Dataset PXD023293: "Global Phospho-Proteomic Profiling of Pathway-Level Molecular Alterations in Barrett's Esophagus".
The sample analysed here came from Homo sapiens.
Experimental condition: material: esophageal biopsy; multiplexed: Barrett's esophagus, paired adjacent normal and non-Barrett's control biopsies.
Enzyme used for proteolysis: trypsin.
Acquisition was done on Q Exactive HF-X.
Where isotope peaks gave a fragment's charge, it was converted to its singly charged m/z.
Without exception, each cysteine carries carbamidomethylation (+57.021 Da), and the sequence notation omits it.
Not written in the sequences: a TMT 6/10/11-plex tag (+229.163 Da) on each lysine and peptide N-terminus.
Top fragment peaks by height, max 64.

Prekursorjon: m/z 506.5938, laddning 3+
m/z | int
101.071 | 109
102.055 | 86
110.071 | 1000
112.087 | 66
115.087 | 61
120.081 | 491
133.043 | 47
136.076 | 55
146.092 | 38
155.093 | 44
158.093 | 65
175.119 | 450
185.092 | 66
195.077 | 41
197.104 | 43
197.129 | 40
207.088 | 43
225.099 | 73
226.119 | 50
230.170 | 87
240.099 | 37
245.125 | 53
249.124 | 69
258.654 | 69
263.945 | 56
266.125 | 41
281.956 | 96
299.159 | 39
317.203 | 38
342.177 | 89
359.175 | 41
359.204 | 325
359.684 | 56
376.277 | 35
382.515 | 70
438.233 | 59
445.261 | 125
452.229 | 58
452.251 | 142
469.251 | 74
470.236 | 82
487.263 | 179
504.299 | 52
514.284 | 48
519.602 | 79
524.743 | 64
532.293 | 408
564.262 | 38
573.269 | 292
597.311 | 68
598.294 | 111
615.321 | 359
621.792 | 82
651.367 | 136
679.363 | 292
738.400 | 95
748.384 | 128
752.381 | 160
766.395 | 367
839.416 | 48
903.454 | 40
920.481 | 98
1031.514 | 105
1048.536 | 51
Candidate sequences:
1. SQSFSHQQPSR (0.99)
Modifications: only the fixed ones
Theoretical neutral mass: 1516.7585 Da
Bond coverage: 9 of 10
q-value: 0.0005
Source protein: Trafficking protein particle complex subunit 14 (TRAPPC14, Q8WVR3)
Residues: 515-525
Protein's organism: Homo sapiens
Ions assigned: y1 (175.119); y3 (359.204); y4 (487.263); y5 (615.321); y6 (752.381); y7 (839.416); b1 (317.203); b2 (445.261); b3 (532.293); b4 (679.363); b5 (766.395); b6 (903.454); b6++ (452.229); b7 (1031.514); y1-NH3 (158.093); y2-NH3 (245.125); y3-NH3 (342.177); y4-H2O (469.251); y4-NH3 (470.236); y5-H2O (597.311); y5-NH3 (598.294); y5-H2O++ (299.159); b3-H2O (514.284); b5-H2O (748.384); a3 (504.299); a4 (651.367); a5 (738.400); internal PS (185.092); internal SH-CO (197.104); internal SH-H2O (207.088); internal SH (225.099); internal QP (226.119); internal HQ (266.125); Imm-Q (101.071); Imm-H (110.071); Imm-R-NH3 (112.087); Imm-F (120.081); whole tag (230.170)